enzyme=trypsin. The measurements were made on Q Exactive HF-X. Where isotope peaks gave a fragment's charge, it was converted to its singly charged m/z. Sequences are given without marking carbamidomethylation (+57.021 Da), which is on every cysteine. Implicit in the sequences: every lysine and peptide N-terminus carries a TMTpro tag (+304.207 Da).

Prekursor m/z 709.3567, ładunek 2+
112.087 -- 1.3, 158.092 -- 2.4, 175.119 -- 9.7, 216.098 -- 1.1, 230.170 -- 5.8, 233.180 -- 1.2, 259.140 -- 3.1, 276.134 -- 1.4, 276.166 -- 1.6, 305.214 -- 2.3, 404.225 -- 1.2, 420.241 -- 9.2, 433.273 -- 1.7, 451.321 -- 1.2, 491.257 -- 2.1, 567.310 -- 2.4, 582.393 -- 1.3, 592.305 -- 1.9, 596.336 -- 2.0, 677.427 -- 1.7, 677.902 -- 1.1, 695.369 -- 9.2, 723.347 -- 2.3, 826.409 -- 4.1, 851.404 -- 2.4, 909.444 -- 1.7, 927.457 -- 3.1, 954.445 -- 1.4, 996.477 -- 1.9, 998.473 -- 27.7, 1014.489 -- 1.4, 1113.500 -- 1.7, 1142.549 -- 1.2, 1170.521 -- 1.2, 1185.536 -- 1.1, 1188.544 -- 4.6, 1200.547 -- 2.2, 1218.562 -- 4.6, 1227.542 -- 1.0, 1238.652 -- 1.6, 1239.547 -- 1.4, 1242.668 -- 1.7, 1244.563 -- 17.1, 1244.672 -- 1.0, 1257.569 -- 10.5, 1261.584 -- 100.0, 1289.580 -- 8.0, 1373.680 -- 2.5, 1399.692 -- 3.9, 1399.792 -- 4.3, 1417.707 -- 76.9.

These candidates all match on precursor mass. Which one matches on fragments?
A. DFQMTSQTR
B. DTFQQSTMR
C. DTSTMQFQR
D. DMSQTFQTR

A (DFQMTSQTR). Count the b and y ions that match: 15 for A, 3 for B, 3 for C and 7 for D.

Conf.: 99%
Matched peaks: 112.087 immonium R-17, 158.092 y1-17, 175.119 y1, 259.140 y2-17, 276.166 y2, 305.214 tag ion, 404.225 y3, 420.241 b1, 491.257 y4, 567.310 b2, 592.305 y5, 695.369 b3, 723.347 y6, 826.409 b4, 851.404 y7, 909.444 b5-18, 927.457 b5, 996.477 b6-18, 998.473 y8, 1014.489 b6, 1142.549 b7, 1417.707 parent